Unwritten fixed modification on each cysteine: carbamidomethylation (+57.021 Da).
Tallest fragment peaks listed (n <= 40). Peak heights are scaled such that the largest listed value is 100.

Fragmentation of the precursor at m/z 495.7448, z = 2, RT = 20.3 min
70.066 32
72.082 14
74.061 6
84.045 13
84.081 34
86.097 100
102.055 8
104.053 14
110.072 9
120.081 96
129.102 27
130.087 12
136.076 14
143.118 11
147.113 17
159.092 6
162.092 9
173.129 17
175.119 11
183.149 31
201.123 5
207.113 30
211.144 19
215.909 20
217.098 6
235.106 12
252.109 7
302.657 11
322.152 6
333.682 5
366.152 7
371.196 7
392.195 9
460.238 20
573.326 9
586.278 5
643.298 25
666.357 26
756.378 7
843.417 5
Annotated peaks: 147.113 -> y1 +K; 392.195 -> y3 +NM; 586.278 -> y5 +GH; 643.298 -> y6 +G; 322.152 -> y6++; 756.378 -> y7 +L; 843.417 -> y8 +S; 235.106 -> b2 +FS; 129.102 -> y1-H2O; 130.087 -> y1-NH3; 217.098 -> b2-H2O; 207.113 -> a2; 173.129 -> int SL-CO; 201.123 -> int SL; 252.109 -> int HN; 366.152 -> int GGHN; 84.081 -> immonium K-NH3; 86.097 -> immonium L/I; 104.053 -> immonium M; 110.072 -> immonium H; 120.081 -> immonium F
Top candidate: FSLGGHNMK [0.99]
Modifications: none | Molecular formula: C43H67N13O12S | Error: -0.2 ppm | Backbone bonds with an ion: 6 of 8 | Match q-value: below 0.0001 | Precursor neutral mass: 989.475 Da | Residues whose order the peaks leave open: G5-H6, N7-M8

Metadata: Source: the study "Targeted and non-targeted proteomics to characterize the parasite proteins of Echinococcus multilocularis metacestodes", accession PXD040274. Sample from Echinococcus multilocularis. Sample conditions: material: metacestode vesicle tissue; method: nanoLC C18, Q Exactive, data-dependent label-free. Protein digestion was performed with trypsin. Fragmented by HCD.